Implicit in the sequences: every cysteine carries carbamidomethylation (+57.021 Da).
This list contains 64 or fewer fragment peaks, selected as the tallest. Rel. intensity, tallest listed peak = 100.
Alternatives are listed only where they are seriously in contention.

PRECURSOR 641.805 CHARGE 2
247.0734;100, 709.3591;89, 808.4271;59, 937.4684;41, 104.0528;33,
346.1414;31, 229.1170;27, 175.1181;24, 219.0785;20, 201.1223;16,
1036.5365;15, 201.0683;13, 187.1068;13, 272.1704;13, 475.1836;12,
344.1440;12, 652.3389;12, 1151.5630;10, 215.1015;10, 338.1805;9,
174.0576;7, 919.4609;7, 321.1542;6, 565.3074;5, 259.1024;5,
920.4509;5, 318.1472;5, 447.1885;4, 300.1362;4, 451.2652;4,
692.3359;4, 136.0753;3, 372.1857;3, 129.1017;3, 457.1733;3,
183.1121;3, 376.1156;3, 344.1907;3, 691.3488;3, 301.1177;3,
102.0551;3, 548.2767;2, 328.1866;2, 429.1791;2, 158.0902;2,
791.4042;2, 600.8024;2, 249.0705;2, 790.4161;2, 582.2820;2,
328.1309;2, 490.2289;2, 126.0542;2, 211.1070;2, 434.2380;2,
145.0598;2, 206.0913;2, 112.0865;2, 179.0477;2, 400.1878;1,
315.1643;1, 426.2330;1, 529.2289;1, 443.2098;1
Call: MDVEVGSNLYR 99%
Mods: none
Formula: C54H87N15O19S
Monoisotopic mass: 1281.6023 Da
Protein's organism: Nitrospira moscoviensis
Order taken from the database: none
Labelled peaks:
247.0734;100 "b2+", 709.3591;89 "y6+", 808.4271;59 "y7+", 937.4684;41 "y8+", 104.0528;33 "imm. M",
346.1414;31 "b3+", 229.1170;27 "internal VE", 175.1181;24 "y1+", 219.0785;20 "a2+", 201.1223;16 "internal VE-CO",
1036.5365;15 "y9+", 201.0683;13 "none", 187.1068;13 "internal DV-CO", 272.1704;13 "none", 475.1836;12 "b4+",
344.1440;12 "internal DVE", 652.3389;12 "y5+", 1151.5630;10 "y10+", 215.1015;10 "internal DV", 338.1805;9 "y2+",
174.0576;7 "none", 919.4609;7 "y8-H2O+", 321.1542;6 "y2-NH3+", 565.3074;5 "y4+", 259.1024;5 "internal GSN",
920.4509;5 "y8-NH3+", 318.1472;5 "a3+", 447.1885;4 "a4+", 300.1362;4 "none", 451.2652;4 "y3+",
692.3359;4 "y6-NH3+", 136.0753;3 "imm. Y", 372.1857;3 "internal GSNL", 129.1017;3 "none", 457.1733;3 "b4-H2O+",
183.1121;3 "none", 376.1156;3 "none", 344.1907;3 "none", 691.3488;3 "y6-H2O+", 301.1177;3 "none",
102.0551;3 "imm. E", 548.2767;2 "y4-NH3+", 328.1866;2 "internal VEV", 429.1791;2 "none", 158.0902;2 "y1-NH3+",
791.4042;2 "y7-NH3+", 600.8024;2 "none", 249.0705;2 "none", 790.4161;2 "y7-H2O+", 582.2820;2 "none",
328.1309;2 "b3-H2O+", 490.2289;2 "none", 126.0542;2 "none", 211.1070;2 "internal VE-H2O", 434.2380;2 "y3-NH3+",
145.0598;2 "internal GS", 206.0913;2 "none", 112.0865;2 "imm. R-NH3", 179.0477;2 "none", 400.1878;1 "none",
315.1643;1 "internal SNL", 426.2330;1 "none", 529.2289;1 "none", 443.2098;1 "internal DVEV"

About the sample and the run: Material from Nitrospira moscoviensis was analysed. Sample conditions: run type: fraction series; strain: M-1; genome: NZ_CP011801.1; material: cells; medium: NOB mineral salts medium with nitrite; setting: membrane bioreactor, steady state; extract: soluble protein fraction, high pH reversed-phase fractionated; fraction: high pH fraction 3. Enzyme used for proteolysis: trypsin. Instrument of acquisition: Q Exactive.